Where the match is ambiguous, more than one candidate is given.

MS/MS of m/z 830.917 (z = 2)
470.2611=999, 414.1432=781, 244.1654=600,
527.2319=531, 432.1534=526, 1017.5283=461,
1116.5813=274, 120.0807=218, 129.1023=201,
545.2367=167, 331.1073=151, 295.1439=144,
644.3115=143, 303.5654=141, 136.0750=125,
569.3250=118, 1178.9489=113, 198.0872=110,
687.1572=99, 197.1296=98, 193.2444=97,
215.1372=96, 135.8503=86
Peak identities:
y2 244.1654
y4 470.2611
y5 569.3250
y9 1017.5283
y10 1116.5813
b3 331.1073
b4 432.1534
b5 545.2367
b6 644.3115
y1-H2O 129.1023
b4-H2O 414.1432
b5-H2O 527.2319
internal VP 197.1296
internal TL 215.1372
imm. Y 136.0750
Candidate sequences:
- (fo)-GMNTLVGYDLVPEPK, highly likely, 90%
Molecular formula: C74H117N17O24S | Backbone bonds with an ion: 7 of 14 | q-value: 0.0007 | Protein match: Cytochrome c oxidase subunit 5A, mitochondrial (COX5A, P00426) | Residues: 75-89 | Precursor neutral mass: 1659.819 Da | Stretches of unproven order: G1-N3, G7-L10, P12-E13, P14-K15

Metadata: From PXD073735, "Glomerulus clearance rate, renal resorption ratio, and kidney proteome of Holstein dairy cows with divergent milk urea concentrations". Sample origin: Bos taurus. Experimental condition: strain: German Holstein; material: kidney cortex and medulla; medium: total mixed ration, 15% crude protein. The digesting enzyme was trypsin. Analysis was carried out on Q Exactive HF.